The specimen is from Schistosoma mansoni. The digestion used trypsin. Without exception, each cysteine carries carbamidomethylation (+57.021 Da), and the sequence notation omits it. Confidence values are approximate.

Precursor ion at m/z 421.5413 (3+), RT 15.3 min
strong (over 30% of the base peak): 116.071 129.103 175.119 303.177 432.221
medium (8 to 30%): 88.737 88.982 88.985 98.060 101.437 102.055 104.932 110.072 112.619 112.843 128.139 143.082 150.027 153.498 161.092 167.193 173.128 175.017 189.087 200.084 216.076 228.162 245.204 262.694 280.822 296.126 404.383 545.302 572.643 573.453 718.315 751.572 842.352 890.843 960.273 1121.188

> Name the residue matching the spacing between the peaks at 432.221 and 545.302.
The interval measures 113.081 and matches leucine or isoleucine (L/I), residue mass 113.084.

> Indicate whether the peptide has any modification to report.
No, none.

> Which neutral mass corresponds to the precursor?
Subtract 1.00728 from the m/z and multiply the result by 3: 1261.602 Da.

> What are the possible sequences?
STNRGDSIEQR
Certainty: high

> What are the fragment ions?
102.055 is imm(E) | 161.092 is a2 | 175.119 is y1 | 189.087 is b2 | 303.177 is y2 | 432.221 is y3 | 545.302 is y4 | 718.315 is b7

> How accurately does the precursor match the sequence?
The calculated m/z comes out at 421.5410, for an error of +0.8 ppm.